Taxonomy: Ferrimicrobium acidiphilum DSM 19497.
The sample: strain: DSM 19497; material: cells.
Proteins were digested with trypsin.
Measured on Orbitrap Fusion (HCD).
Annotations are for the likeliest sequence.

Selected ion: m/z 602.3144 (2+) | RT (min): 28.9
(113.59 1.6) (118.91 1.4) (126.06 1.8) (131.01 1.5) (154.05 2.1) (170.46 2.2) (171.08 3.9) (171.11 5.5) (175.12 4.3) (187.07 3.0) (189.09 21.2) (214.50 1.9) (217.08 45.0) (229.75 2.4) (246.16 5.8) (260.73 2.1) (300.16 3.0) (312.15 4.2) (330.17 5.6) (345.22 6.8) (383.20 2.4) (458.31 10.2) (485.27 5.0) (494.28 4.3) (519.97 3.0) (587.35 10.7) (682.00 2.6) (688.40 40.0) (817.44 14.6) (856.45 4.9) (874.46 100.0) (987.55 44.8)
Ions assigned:
175.12  y(1) +R
246.16  y(2) +A
345.22  y(3) +V
458.31  y(4) +L
587.35  y(5) +E
688.40  y(6) +T
817.44  y(7) +E
874.46  y(8) +G
987.55  y(9) +L
494.28  y(9)^2
217.08  b(2) +SE
330.17  b(3) +L
856.45  y(8)-18
485.27  y(9)-18^2
312.15  b(3)-18
189.09  a(2)
171.11  int LG
187.07  int GE
300.16  int ELG
Sequence: SELGETELVAR
ID confidence: near certain, 99%
Formula: C50H86N14O20
Theoretical neutral mass: 1202.6143 Da
Backbone bonds with an ion: 9 of 10
Protein match: Cell wall synthesis protein Wag31 (FEAC_18950, A0A0D8FTG4)
Position in protein: 637-647